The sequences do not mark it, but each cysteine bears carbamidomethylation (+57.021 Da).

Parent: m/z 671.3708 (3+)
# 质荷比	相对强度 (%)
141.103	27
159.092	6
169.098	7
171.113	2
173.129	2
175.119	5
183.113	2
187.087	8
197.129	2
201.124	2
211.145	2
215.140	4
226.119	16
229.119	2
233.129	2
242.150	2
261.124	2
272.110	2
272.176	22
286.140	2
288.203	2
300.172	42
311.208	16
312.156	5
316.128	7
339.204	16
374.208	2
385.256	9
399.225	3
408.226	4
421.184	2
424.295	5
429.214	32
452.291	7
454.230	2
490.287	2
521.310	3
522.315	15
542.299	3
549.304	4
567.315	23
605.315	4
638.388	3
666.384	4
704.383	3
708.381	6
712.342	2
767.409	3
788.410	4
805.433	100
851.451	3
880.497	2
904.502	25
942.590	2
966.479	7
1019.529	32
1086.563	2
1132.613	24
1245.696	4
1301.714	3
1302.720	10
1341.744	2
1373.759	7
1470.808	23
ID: LWEIPAGLLDVPGEHPLR
Confidence in the match: 99%
Alternative assignments: none
Molecular formula: C94H146N24O25; Precursor mass error: +0.7 ppm; Backbone bonds with an ion: 15 of 17; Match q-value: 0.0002; Protein: ADP-ribose pyrophosphatase (nudF2, A0ABY3ZEH9); Position in protein: 75-92; Measured neutral mass: 2011.091 Da
Peak annotations:
175.119: y1
288.203: y2
385.256: y3
522.315: y4
708.381: y6
805.433: y7
904.502: y8
1019.529: y9
1132.613: y10
1245.696: y11
1302.720: y12
1373.759: y13
1470.808: y14
300.172: b2
429.214: b3
542.299: b4
767.409: b7
880.497: b8
788.410: y7-17
272.176: a2
141.103: internal PA-28
169.098: internal PA
171.113: internal GL
197.129: internal VP
201.124: internal LD-28
211.145: internal IP
226.119: internal PAG
229.119: internal LD
242.150: internal AGL
312.156: internal DVP
316.128: internal WE
339.204: internal IPAG
399.225: internal GLLD
421.184: internal PGEH
452.291: internal PAGLL
567.315: internal PAGLLD
159.092: imm(W)

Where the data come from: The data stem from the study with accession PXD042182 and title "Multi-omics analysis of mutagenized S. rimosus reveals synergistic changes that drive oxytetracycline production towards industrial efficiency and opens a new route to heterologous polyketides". The sample analysed here came from Streptomyces rimosus subsp. rimosus. Experimental condition: material: cells. Digestion protease: trypsin. The experiment used Q Exactive HF as its mass spectrometer. The peak lists were processed by MaxQuant, which moves fragments of known charge to their 1+ m/z.